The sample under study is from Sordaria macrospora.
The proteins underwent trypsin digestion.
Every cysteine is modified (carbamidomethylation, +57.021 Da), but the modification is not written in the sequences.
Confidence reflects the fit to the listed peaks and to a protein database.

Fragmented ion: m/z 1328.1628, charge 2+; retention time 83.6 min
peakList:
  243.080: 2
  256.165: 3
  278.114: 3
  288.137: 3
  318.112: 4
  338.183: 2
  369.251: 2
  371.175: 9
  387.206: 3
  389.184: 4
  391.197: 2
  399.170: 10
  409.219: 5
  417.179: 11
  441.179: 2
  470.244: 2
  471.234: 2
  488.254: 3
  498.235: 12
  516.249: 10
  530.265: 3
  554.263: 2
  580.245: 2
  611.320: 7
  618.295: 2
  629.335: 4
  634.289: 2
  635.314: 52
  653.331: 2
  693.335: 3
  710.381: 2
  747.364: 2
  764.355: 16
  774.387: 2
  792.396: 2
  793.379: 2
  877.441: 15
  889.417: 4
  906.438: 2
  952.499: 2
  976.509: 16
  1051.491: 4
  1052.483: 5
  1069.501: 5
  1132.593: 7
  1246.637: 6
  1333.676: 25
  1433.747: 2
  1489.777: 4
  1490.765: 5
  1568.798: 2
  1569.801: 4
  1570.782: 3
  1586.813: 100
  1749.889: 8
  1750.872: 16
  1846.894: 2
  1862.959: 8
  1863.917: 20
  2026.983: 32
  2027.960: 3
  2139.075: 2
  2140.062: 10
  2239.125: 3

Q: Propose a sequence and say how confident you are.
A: EMGVVIYNYPGVSNGVVLEPEAYR
How sure: secure

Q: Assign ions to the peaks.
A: {"b2-H2O": 243.080, "internal GVV": 256.165, "internal YN": 278.114, "internal MGV": 288.137, "b3": 318.112, "y2": 338.183, "internal GVVI": 369.251, "internal MGVV": 387.206, "a4": 389.184, "internal IYN": 391.197, "b4-H2O": 399.170, "y3": 409.219, "b4": 417.179, "internal YNY": 441.179, "a5": 488.254, "b5-H2O": 498.235, "b5": 516.249, "internal IYNY": 554.263, "b6-H2O": 611.320, "b6": 629.335, "y5": 635.314, "y6": 764.355, "b7-H2O": 774.387, "b7": 792.396, "y7": 877.441, "b8-NH3": 889.417, "b8": 906.438, "y8": 976.509, "b9-H2O": 1051.491, "b9-NH3": 1052.483, "b9": 1069.501, "y10": 1132.593, "y11": 1246.637, "y12": 1333.676, "y14": 1489.777, "y15-H2O": 1568.798, "y15-NH3": 1569.801, "y15": 1586.813, "y16": 1749.889, "y17-NH3": 1846.894, "y17": 1863.917, "y18": 2026.983, "y19": 2140.062, "y20": 2239.125}